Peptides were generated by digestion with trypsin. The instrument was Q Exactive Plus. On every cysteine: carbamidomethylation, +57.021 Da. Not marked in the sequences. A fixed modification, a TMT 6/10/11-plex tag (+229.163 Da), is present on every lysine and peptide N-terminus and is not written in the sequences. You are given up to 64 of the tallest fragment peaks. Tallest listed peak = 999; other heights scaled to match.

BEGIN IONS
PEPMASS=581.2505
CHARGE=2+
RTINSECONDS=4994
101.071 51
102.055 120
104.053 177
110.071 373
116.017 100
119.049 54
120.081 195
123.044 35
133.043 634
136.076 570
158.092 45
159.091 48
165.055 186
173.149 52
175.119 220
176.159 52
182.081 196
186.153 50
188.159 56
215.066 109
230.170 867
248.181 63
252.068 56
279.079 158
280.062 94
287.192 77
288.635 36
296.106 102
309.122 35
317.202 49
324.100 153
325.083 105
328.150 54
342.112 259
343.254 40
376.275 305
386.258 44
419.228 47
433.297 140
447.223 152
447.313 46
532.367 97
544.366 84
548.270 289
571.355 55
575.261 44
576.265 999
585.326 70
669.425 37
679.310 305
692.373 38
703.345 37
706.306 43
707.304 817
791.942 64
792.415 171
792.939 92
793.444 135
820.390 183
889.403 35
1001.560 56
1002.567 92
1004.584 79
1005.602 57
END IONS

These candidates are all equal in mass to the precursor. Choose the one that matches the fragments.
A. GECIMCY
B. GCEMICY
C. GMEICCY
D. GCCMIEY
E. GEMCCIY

B, that is, GCEMICY. How many b and y ions does each candidate match? 5 for A, 7 for B, 4 for C, 3 for D and 3 for E.

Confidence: 99%
What each peak is:
576.265: b(3)
230.170: cleaved tag
707.304: b(4)
133.043: C(cam) immonium
136.076: Y immonium
679.310: a(4)
548.270: a(3)
342.112: y(2)
182.081: y(1)
820.390: b(5)
104.053: M immonium
324.100: y(2)-H2O
447.223: b(2)
102.055: E immonium
287.192: b(1)
419.228: a(2)